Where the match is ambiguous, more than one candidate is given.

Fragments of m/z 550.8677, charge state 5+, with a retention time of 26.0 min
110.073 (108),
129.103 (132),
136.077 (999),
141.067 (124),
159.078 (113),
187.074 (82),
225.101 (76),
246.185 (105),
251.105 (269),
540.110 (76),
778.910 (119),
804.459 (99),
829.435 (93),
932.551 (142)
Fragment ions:
| m/z | ion |
|---|---|
| 110.073 | imm(H) |
| 129.103 | y1-H2O |
| 136.077 | imm(Y) |
| 159.078 | a2 |
| 187.074 | b2 |
| 225.101 | SH internal |
| 246.185 | y2 |
| 778.910 | y14(2+) |
| 804.459 | y8 |
| 829.435 | y15(2+) |
| 932.551 | y9 |
Best hit: ADYESHNLYTC(cam)EVVHKTSSSPVVK
Probability: 90%
Monoisotopic mass: 2749.3017 Da
Intensity explained: 82%
Bond coverage: 6 of 23
Measured neutral mass: 2749.302 Da
Order taken from the database: A1-D2, Y3-Y9, C11-H15, T17-V22, V23-K24

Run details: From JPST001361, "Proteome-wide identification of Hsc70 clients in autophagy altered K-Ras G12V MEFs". The sample was obtained from Mus musculus. Experimental condition: strain: mouse embryonic fibroblasts, K-Ras G12V; material: cells; extract: Hsc70 co-immunoprecipitation. Proteolysis was carried out with trypsin. Analysis was carried out on Q Exactive.